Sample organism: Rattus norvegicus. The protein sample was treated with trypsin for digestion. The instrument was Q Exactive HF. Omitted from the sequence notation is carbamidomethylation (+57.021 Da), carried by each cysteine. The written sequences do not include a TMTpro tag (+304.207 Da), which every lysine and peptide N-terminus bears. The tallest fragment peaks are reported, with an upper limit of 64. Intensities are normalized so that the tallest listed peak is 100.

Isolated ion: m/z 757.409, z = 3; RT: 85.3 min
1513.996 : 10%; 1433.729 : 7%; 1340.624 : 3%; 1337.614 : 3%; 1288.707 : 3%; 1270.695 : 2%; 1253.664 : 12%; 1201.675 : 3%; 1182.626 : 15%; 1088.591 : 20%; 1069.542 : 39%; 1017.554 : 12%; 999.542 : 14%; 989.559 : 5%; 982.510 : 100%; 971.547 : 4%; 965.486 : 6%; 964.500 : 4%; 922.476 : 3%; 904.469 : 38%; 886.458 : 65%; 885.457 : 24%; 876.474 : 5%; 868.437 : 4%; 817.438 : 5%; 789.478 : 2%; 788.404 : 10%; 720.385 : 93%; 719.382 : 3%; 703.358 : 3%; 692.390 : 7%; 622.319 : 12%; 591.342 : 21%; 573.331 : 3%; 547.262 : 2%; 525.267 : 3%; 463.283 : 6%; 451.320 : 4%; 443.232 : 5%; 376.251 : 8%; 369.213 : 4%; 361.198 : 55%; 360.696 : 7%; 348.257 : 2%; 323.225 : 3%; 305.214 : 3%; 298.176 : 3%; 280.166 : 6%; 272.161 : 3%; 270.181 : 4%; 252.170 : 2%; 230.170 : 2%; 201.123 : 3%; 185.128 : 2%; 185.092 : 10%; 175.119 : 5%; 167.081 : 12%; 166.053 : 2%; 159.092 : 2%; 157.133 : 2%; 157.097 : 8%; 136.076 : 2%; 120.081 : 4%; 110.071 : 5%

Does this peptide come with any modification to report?
No.

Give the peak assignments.
157.097 [internal PS-CO]; 157.133 [internal IA-CO]; 159.092 [W immonium]; 167.081 [internal PS-H2O]; 175.119 [y1]; 185.092 [internal PS]; 185.128 [internal IA]; 201.123 [internal SI]; 272.161 [internal SIA]; 280.166 [internal PSI-H2O]; 298.176 [internal PSI]; 305.214 [tag ion]; 348.257 [a1]; 361.198 [y2]; 369.213 [internal PSIA]; 376.251 [b1]; 443.232 [y8 2+]; 463.283 [b2]; 525.267 [internal PAGLAD]; 547.262 [y4]; 573.331 [b3-H2O]; 591.342 [b3]; 692.390 [a4]; 703.358 [b4-NH3]; 720.385 [b4]; 788.404 [y7]; 817.438 [b5]; 868.437 [y8-NH3]; 876.474 [a6]; 885.457 [y8]; 886.458 [b6-H2O]; 904.469 [b6]; 964.500 [y9-H2O]; 965.486 [y9-NH3]; 982.510 [y9]; 989.559 [a7]; 999.542 [b7-H2O]; 1017.554 [b7]; 1069.542 [y10]; 1088.591 [b8]; 1182.626 [y11]; 1201.675 [b9]; 1253.664 [y12]; 1270.695 [b10-H2O]; 1288.707 [b10]

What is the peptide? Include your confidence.
- ASQEPSIALSPPAGLADWR | near certain

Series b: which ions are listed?
b1, b2, b3, b4, b5, b6, b7, b8, b9 and b10.

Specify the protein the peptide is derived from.
Acyl-coenzyme A diphosphatase NUDT19 (Nudt19, Q6AYD9), residues 130 to 148.

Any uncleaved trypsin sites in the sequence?
No missed sites.

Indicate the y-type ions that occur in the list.
y1, y2, y4, y7, y8, y9, y10, y11 and y12.